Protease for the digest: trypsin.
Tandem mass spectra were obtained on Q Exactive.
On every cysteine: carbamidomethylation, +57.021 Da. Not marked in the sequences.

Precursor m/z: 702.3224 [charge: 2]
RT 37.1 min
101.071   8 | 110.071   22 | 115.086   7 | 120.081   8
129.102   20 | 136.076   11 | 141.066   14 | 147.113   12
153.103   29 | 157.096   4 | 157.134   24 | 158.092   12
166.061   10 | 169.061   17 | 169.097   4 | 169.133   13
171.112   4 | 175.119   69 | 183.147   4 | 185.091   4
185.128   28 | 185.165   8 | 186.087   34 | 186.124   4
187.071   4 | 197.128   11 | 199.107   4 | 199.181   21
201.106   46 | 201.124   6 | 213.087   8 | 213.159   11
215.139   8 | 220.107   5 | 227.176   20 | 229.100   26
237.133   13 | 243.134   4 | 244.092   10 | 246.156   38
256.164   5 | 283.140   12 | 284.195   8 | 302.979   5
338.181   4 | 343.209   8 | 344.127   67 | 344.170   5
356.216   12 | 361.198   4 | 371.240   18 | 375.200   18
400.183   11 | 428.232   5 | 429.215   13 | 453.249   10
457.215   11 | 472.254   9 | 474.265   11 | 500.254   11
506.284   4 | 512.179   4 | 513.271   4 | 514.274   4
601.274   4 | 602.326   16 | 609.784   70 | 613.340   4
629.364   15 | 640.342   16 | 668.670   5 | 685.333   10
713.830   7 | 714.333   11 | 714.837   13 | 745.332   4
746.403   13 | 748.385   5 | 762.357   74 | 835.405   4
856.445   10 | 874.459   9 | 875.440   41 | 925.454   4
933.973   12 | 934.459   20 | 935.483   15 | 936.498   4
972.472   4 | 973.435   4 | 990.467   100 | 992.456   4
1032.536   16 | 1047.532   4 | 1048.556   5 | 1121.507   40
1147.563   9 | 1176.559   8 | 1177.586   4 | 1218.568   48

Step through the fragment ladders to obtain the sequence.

The precursor at m/z 702.3224, charge 2+, has a neutral mass of 1402.630 Da.

The y series is read from the C-terminus and starts from water plus a proton (19.018):
y1 175.119: +156.101 = R
y2 246.156: +71.037 = A
y3 375.200: +129.044 = E
y4 474.265: +99.065 = V
y5 602.326: +128.061 = Q
y6 762.357: +160.031 = C(+57.02)
y7 875.440: +113.083 = L/I
y8 990.467: +115.027 = D
y9 1121.507: +131.040 = M
y10 1218.568: +97.061 = P
Last y -> MH+ (whole peptide): 185.07 = a mass that would fit A + N, or G + Q

b series, N-terminal residue first, counted from a proton (1.007):
b2 186.087: +185.080 = a mass that would fit A + N, or G + Q
b3 283.140: +97.053 = P

That gives [185.080]PMDLCQVEAR; these steps do not settle the rest. L stands for leucine or isoleucine, which have the same mass.

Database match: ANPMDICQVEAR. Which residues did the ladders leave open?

185.080 = AN (calculated 185.080)
Peptide mass: 1402.633 Da (calculated).

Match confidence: confident, 99%
Fragment assignments:
ion	m/z
Q immonium	101.071
a2	158.092
b2-NH3	169.061
y1	175.119
b2	186.087
internal PM-CO	201.106
internal PM	229.100
y2	246.156
b3	283.140
internal PMD	344.127
y3	375.200
y7-H2O 2+	429.215
internal PMDI	457.215
y4	474.265
b5-NH3	512.179
y10-NH3 2+	601.274
y5	602.326
y10 2+	609.784
y6-NH3	745.332
y6	762.357
y7	875.440
y8-NH3	973.435
y8	990.467
y9	1121.507
y10	1218.568
Probable second peptide in the scan: LAADGTQTELLDR [z=2] - b2 185.128, b3 256.164, y6 746.403, y7 874.459, y9 1032.536, y10 1147.563